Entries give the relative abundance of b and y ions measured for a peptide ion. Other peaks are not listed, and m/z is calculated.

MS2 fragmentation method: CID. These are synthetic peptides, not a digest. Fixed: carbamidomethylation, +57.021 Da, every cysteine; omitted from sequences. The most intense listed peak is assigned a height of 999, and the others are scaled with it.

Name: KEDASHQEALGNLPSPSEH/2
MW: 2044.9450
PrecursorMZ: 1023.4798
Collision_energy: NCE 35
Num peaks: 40
372.15 20 y_3
373.17 50 b_3
444.21 10 b_4
469.20 420 y_4
498.72 80 b_9++
531.24 20 b_5
556.24 80 y_5
640.80 20 b_12++
653.29 779 y_6
668.30 140 b_6
697.34 20 b_13++
758.36 20 y_14++
766.37 260 y_7
789.38 20 b_15++
796.36 130 b_7
837.91 90 b_16++
880.42 100 y_8
881.42 60 b_17++
894.91 170 y_17++
925.40 220 b_8
937.44 729 y_9
945.95 480 b_18++
959.43 140 y_18++
996.44 210 b_9
1050.52 180 y_10
1109.52 490 b_10
1121.56 240 y_11
1166.54 100 b_11
1250.60 130 y_12
1280.59 260 b_12
1378.66 80 y_13
1393.67 999 b_13
1490.72 50 b_14
1515.72 80 y_14
1577.76 210 b_15
1602.75 50 y_15
1673.79 70 y_16
1674.81 80 b_16
1761.84 10 b_17
1890.88 60 b_18

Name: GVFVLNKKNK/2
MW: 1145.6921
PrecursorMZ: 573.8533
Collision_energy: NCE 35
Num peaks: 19
261.16 193 y_2
304.17 354 b_3
389.25 177 y_3
403.23 258 b_4
422.27 193 y_7++
443.78 81 b_8++
495.81 999 y_8++
500.80 338 b_9++
516.32 290 b_5
517.35 274 y_4
545.34 612 y_9++
630.36 48 b_6
631.39 467 y_5
744.47 548 y_6
758.46 129 b_7
843.54 274 y_7
886.55 774 b_8
990.61 145 y_8
1000.59 210 b_9

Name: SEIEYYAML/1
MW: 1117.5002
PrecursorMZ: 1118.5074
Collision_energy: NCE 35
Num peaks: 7
497.24 20 y_4
622.27 30 b_5
660.31 70 y_5
785.34 140 b_6
789.35 30 y_6
856.37 310 b_7
987.41 999 b_8

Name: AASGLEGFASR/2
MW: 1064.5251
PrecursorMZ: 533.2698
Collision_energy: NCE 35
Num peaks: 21
175.12 40 y_1
230.11 50 b_3
262.15 130 y_2
269.14 40 y_5++
287.14 40 b_4
333.19 240 y_3
390.21 30 y_7++
400.22 280 b_5
418.72 30 y_8++
462.23 999 y_9++
480.26 230 y_4
497.75 110 y_10++
537.28 110 y_5
586.28 90 b_7
666.32 859 y_6
733.35 180 b_8
779.40 140 y_7
804.39 100 b_9
836.43 200 y_8
891.42 40 b_10
923.46 230 y_9

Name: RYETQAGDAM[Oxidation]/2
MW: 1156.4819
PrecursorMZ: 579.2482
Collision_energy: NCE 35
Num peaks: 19
166.05 80 y_1
237.09 190 y_2
320.17 50 b_2
352.12 60 y_3
375.18 40 b_6++
409.14 350 y_4
449.21 230 b_3
461.21 40 b_8++
480.18 470 y_5
496.73 200 b_9++
550.26 160 b_4
608.23 90 y_6
678.32 539 b_5
709.28 190 y_7
749.36 699 b_6
806.38 170 b_7
838.32 40 y_8
921.41 480 b_8
992.44 999 b_9

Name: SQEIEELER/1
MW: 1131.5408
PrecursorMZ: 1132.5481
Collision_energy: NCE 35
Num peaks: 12
345.14 50 b_3
417.25 340 y_3
458.22 40 b_4
546.29 539 y_4
587.27 40 b_5
675.33 60 y_5
716.31 70 b_6
788.41 999 y_6
829.39 70 b_7
917.46 160 y_7
958.44 60 b_8
1045.52 20 y_8

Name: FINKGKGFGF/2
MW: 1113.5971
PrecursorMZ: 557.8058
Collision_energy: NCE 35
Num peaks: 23
166.09 100 y_1
223.11 120 y_2
261.16 250 b_2
278.15 10 y_5++
280.66 30 b_5++
344.71 20 b_6++
370.18 60 y_3
373.22 30 b_7++
375.20 190 b_3
427.73 769 y_8++
446.76 90 b_8++
475.27 509 b_9++
484.27 549 y_9++
503.30 120 b_4
560.32 10 b_5
612.31 869 y_6
688.41 180 b_6
740.41 300 y_7
745.44 90 b_7
854.45 999 y_8
892.50 100 b_8
949.53 170 b_9
967.54 30 y_9

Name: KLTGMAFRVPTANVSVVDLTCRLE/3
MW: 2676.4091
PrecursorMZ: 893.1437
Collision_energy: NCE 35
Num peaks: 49
343.23 10 b_3
400.26 10 b_4
417.25 20 y_3
453.25 20 b_8++
502.79 20 b_9++
503.26 20 y_8++
531.30 40 b_5
552.79 10 y_9++
577.28 90 y_4
602.33 50 b_6
637.36 50 b_12++
645.84 20 y_11++
678.32 220 y_5
694.38 160 b_13++
702.86 20 y_12++
738.38 30 y_13++
743.91 420 b_14++
749.40 30 b_7
787.43 150 b_15++
791.41 430 y_6
837.43 450 y_15++
905.50 40 b_8
906.43 360 y_7
944.01 340 b_18++
965.01 40 y_17++
1000.55 170 b_19++
1004.57 120 b_9
1005.50 549 y_8
1038.55 170 y_18++
1051.08 100 b_20++
1074.07 250 y_19++
1101.62 10 b_10
1104.57 190 y_9
1131.09 30 b_21++
1139.59 100 y_20++
1168.10 240 y_21++
1191.60 430 y_10
1202.67 30 b_11
1209.14 120 b_22++
1218.62 999 y_22++
1265.69 70 b_23++
1273.71 50 b_12
1275.16 509 y_23++
1290.67 50 y_11
1387.75 20 b_13
1404.72 30 y_12
1475.75 10 y_13
1486.82 20 b_14
1673.85 20 y_15

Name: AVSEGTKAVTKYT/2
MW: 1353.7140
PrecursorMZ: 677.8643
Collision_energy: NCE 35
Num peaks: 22
258.14 20 b_3
283.13 110 y_2
411.22 70 y_3
444.21 20 b_5
484.77 30 y_9++
512.27 120 y_4
536.80 50 b_11++
545.26 50 b_6
549.30 40 y_10++
592.81 440 y_11++
611.34 40 y_5
618.34 999 b_12++
642.35 30 y_12++
744.39 60 b_8
810.47 40 y_7
843.46 280 b_9
911.52 30 y_8
944.50 170 b_10
968.54 110 y_9
1072.60 330 b_11
1097.58 20 y_10
1184.62 90 y_11